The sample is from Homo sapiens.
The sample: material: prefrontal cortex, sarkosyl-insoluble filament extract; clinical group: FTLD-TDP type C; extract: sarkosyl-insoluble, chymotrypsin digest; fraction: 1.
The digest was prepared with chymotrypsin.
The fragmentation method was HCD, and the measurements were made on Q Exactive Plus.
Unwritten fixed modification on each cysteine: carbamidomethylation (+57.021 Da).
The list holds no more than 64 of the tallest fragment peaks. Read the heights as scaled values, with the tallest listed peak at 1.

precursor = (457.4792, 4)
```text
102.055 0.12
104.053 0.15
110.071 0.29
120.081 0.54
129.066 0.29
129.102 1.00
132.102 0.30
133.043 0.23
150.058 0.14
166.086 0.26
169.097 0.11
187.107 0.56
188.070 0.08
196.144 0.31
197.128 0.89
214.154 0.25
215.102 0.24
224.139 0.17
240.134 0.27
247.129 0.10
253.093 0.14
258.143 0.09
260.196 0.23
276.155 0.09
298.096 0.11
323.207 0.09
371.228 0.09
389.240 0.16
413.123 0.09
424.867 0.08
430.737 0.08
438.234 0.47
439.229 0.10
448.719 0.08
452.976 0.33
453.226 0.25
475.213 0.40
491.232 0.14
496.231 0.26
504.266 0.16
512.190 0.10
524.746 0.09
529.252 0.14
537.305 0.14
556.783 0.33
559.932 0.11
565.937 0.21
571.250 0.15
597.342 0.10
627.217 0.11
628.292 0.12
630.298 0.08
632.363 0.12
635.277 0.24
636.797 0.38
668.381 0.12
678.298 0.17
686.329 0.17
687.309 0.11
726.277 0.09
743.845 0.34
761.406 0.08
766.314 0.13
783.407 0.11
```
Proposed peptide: QIVDVCHDVEKDEKL (near certain)
Modified residues: only the fixed ones | Formula: C77H127N21O28S | Calculated monoisotopic mass: 1825.8880 Da | Precursor mass error: -0.2 ppm | Backbone bonds with an ion: 12 of 14 | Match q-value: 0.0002 | Source protein: Probable ATP-dependent RNA helicase DDX5 (DDX5, P17844) | Organism: Homo sapiens
Peak assignments:
- y1, 132.102
- y2, 260.196
- y3, 389.240
- y4, 504.266
- y5, 632.363
- y6, 761.406
- y7(2+), 430.737
- y9(2+), 556.783
- y10(2+), 636.797
- y10(3+), 424.867
- y11(2+), 686.329
- y12(2+), 743.845
- y12(3+), 496.231
- y13(3+), 529.252
- b14(3+), 565.937
- y3-H2O, 371.228
- b2-H2O, 224.139
- b3-H2O, 323.207
- b4-H2O, 438.234
- b5-H2O, 537.305
- b8-H2O(2+), 475.213
- b9-H2O(2+), 524.746
- a2, 214.154
- precursor-H2O(4+), 452.976
- precursor-NH3(4+), 453.226
- int VD-CO, 187.107
- int VD, 215.102
- int EK-H2O, 240.134
- int HD, 253.093
- int EK, 258.143
- int CH, 298.096
- int CHD, 413.123
- int DVCH, 512.190
- imm E, 102.055
- imm H, 110.071
- imm C(cam), 133.043